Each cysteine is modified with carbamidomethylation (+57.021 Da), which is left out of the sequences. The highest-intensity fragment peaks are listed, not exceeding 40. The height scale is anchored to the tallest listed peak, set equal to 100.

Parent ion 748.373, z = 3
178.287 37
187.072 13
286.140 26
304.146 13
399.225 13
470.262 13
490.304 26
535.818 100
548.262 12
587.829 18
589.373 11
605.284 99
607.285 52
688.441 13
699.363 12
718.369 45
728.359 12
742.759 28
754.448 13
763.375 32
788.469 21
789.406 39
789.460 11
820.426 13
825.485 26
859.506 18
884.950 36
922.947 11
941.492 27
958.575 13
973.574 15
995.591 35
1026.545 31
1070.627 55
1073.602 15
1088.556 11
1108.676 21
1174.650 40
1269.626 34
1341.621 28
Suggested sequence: no confident match

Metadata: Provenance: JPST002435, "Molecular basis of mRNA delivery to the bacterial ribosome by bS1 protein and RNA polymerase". Sampled organism(s): Escherichia coli. Recorded for this sample: fraction: peptide SEC fraction 7. Protease used: trypsin. Recorded with HCD fragmentation (instrument: Orbitrap Fusion Lumos).